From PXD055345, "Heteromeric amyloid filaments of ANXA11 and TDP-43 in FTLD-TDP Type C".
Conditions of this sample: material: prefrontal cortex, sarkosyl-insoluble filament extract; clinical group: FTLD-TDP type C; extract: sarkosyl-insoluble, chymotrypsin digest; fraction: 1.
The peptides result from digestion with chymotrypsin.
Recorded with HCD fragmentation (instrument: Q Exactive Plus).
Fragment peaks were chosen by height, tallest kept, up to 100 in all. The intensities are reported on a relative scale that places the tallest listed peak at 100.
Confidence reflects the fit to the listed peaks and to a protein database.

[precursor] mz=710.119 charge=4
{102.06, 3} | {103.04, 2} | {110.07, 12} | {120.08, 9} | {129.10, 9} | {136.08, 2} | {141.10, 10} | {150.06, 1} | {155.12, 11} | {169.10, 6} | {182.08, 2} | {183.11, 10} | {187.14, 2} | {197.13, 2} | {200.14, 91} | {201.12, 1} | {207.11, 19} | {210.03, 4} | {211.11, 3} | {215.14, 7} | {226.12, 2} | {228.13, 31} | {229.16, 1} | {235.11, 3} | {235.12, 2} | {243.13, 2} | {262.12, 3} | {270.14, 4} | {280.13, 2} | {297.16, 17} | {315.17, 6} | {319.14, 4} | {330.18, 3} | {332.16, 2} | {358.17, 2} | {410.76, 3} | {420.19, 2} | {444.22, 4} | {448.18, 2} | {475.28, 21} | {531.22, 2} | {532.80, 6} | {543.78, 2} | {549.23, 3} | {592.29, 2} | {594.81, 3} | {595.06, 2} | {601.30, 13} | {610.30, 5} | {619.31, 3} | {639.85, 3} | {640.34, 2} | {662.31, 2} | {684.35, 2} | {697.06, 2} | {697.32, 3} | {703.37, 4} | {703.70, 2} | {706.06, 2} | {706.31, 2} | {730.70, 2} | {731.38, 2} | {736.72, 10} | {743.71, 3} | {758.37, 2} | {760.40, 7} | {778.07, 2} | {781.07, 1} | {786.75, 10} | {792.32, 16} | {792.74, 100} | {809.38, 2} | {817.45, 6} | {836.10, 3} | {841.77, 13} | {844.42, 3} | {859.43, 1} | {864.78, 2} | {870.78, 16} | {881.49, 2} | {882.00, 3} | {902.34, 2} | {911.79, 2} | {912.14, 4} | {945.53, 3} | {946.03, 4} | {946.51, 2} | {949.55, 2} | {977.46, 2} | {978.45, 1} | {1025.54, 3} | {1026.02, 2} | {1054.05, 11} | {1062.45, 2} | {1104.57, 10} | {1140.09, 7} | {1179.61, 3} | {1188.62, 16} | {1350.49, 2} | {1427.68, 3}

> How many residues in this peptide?
24 amino acid residues.

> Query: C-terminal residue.
F = phenylalanine.

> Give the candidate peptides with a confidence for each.
NISFPATGC(cam)QKLIEVDDERKLRTF (prob. 0.99)

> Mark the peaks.
792.74: y20+++, 200.14: a2, 228.13: b2, 475.28: y7++, 207.11: internal SF-CO, 297.16: b3-H2O, 1188.62: y20++, 870.78: y22+++, 841.77: y21+++, 1054.05: y17++, 736.72: y18+++, 183.11: internal IS-H2O, 1104.57: y18++, 141.10: internal PA-CO, 120.08: imm. F, 760.40: y19+++, 1140.09: y19++, 215.14: internal IE-CO, 532.80: y8++, 169.10: internal PA, 817.45: y13++, 315.17: b3, 703.37: a7, 444.22: b4-H2O, 270.14: internal PAT, 946.03: y15++ M+1, 235.11: internal SF, 1025.54: y16++, 211.11: b2-NH3, 639.85: y10++, 1179.61: y9, 410.76: y6++, 945.53: y15++, 102.06: imm. E, 881.49: y14++, 731.38: b7, 243.13: internal IE, 949.55: y7, 332.16: internal SFP, 201.12: internal IS

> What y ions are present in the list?
y6, y7, y8, y9, y10, y13, y14, y15, y16, y17, y18, y19, y20, y21 and y22.